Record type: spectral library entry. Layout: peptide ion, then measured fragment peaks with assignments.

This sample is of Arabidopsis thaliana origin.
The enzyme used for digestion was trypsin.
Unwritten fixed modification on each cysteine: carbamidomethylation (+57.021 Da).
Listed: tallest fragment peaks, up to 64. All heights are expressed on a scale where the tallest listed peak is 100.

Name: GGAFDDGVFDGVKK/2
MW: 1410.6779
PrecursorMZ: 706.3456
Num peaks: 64
97.725 5
103.021 4
110.071 5
115.050 4 b(2)
120.081 87 imm. F
123.988 4
129.102 48 y(1)-H2O
130.086 9 y(1)-NH3
134.993 5
136.075 6
141.065 18
147.112 17 y(1)
159.113 3
160.042 12
175.119 6
176.019 14
178.053 48
183.112 9
185.092 4
186.087 35 b(3)
191.117 10 int(AF-CO)
194.030 5
200.139 6
210.025 100
211.107 5
212.021 9
212.041 4
219.113 4 int(AF)
226.118 8
228.133 11
234.079 3
235.108 4 int(FD-CO)
244.063 20
263.101 8 int(FD)
275.207 29 y(2)
288.133 5
301.113 6
305.159 20 a(4)
333.154 7 b(4)
334.140 5 int(AFD)
378.129 7 int(FDD)
402.176 4
419.192 5 int(DGVF)
431.295 24 y(4)
443.141 3
448.182 4 b(5)
546.323 10 y(5)
613.807 7 y(11)^2
649.325 5 y(12)^2
665.326 7
693.391 29 y(6)
697.337 4 precursor-H2O^2
736.361 10
792.458 5 y(7)
849.478 36 y(8)
944.470 4
962.526 5
964.505 32 y(9)
965.521 7
1061.516 5 y(10)-H2O
1066.496 6
1079.534 48 y(10)
1226.599 11 y(11)
1227.582 5
Assignment confidence: very strong, 99%

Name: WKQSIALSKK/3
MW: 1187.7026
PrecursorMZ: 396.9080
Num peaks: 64
84.045 10 imm. Q-NH3
84.081 35 imm. K-NH3
85.011 5
86.097 100 imm. L/I
92.017 9
98.984 8
104.053 17
110.072 15
112.087 11
120.081 94
129.102 52 y(1)-H2O
130.086 8 y(1)-NH3
132.081 10
136.076 18
143.118 6
147.113 19 y(1)
157.133 13
158.060 6
159.092 18 imm. W
160.042 6
168.011 5
170.060 9
173.128 5
175.119 20
176.107 20
178.053 9
183.124 6
185.128 7
186.022 17
187.144 6
201.123 5
207.112 7
208.952 5
210.025 24
216.134 20
221.128 34
249.123 12
262.151 12
270.159 6
275.206 8 y(2)
279.027 6
299.177 6
299.671 12
308.184 17
312.178 6
328.073 5
329.982 13
343.024 7
343.075 7
361.034 6
362.238 20 y(3)
375.234 65
379.208 6
380.193 9
388.117 7
391.234 9 precursor-NH3^3
475.322 21 y(4)
476.280 45
486.265 10
530.270 8 b(4)
546.360 36 y(5)
549.245 16
559.340 6
662.326 10
Assignment confidence: very strong, 99%

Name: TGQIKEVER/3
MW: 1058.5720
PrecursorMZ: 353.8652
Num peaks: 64
74.061 78 a(1)
75.056 8
84.045 40 imm. E-H2O
84.081 68 imm. K-NH3
86.097 97 imm. L/I
90.055 9
101.071 13 imm. Q
102.055 8 imm. E
110.072 36
112.087 5 imm. R-NH3
113.071 6
120.081 21
129.066 7
129.102 100
130.086 20
131.082 12 a(2)
141.066 6 b(2)-H2O
147.113 29
158.093 6 y(1)-NH3
159.076 13 b(2)
160.043 5
166.114 40
169.061 9
173.093 5
173.129 22
175.119 23 y(1)
186.087 37
187.144 7
199.180 5
201.123 5
203.102 14
225.098 12
231.097 5
240.135 5
242.186 6
248.160 6
254.137 5
263.142 5
275.207 5
287.134 6 b(3)
297.653 15
301.187 12
304.163 8 y(2)
306.657 8
330.688 8 y(5)^2
336.174 30
344.675 5
387.230 6 y(6)^2
388.216 8
403.229 15 y(3)
417.196 7
417.690 5
442.254 7 y(7)-H2O^2
442.747 9 y(7)-NH3^2
473.740 13
475.290 13
479.768 35 y(8)^2
507.266 7
532.271 29 y(4)
569.289 5
578.294 5
579.284 12
660.366 28 y(5)
773.450 12 y(6)
Assignment confidence: very strong, 99%

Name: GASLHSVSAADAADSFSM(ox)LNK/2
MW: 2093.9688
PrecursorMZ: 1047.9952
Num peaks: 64
178.053 23
199.180 17
210.025 65
216.097 30 b(3)
225.098 15 int(HS)
227.174 25
261.123 40
261.155 47 y(2)
303.049 17
373.889 23
374.204 17
374.241 19 y(3)
397.207 16
438.246 90 a(5)
448.230 18 b(5)-H2O
466.240 100 b(5)
525.275 26 a(6)
535.260 41 b(6)-H2O
544.308 21 y(5)-CH4SO
553.272 93 b(6)
606.332 16
608.309 29 y(5)
616.325 18
624.346 20 a(7)
634.330 75 b(7)-H2O
652.343 62 b(7)
721.364 18 b(8)-H2O
739.375 37 b(8)
778.411 26 y(7)-CH4SO
792.399 27 b(9)-H2O
810.403 26 b(9)
842.407 43 y(7)
881.443 30 b(10)
883.905 43 y(17)^2
957.426 22 y(8)
964.471 16 y(9)-CH4SO
996.479 48 b(11)
1006.979 22
1015.992 90 precursor-CH4SO^2
1028.478 23 y(9)
1035.508 17 y(10)-CH4SO
1038.986 24 precursor-H2O^2
1039.486 42 precursor-NH3^2
1067.511 19 b(12)
1082.410 84
1099.514 36 y(10)
1138.550 20 b(13)
1214.541 31 y(11)
1221.575 24 y(12)-CH4SO
1253.582 34 b(14)
1285.579 42 y(12)
1292.602 17
1340.623 20 b(15)
1356.602 33 y(13)
1379.639 62 y(14)-CH4SO
1443.641 89 y(14)
1456.621 19
1478.721 31 y(15)-CH4SO
1487.673 17 b(16)
1542.715 33 y(15)
1565.737 42 y(16)-CH4SO
1574.718 16 b(17)
1629.739 53 y(16)
1766.790 18 y(17)
Assignment confidence: very strong, 99%